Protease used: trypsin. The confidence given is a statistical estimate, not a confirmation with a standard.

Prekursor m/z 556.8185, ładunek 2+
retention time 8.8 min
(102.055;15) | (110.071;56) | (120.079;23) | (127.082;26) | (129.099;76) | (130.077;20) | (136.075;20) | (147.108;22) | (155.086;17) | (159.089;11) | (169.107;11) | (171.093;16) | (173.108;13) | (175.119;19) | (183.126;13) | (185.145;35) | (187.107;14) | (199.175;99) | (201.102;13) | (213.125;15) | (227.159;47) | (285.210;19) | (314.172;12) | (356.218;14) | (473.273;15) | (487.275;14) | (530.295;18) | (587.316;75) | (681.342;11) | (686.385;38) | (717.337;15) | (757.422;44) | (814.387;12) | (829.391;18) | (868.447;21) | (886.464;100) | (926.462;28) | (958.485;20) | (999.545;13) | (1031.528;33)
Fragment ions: 102.06: Imm-E | 314.17: internal IEA | 356.22: b3 | 473.27: y5 | 530.30: y6 | 587.32: y7 | 686.39: y8 | 757.42: y9 | 868.45: y10-H2O | 886.46: y10 | 999.55: y11
Leading candidate: IIEAVGGPSAAK (99%)
Mods: none | Error: -1.1 ppm | Backbone bonds with an ion: 7 of 11 | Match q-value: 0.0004 | Measured neutral mass: 1111.622 Da | Residues the ladder does not order: P8-K12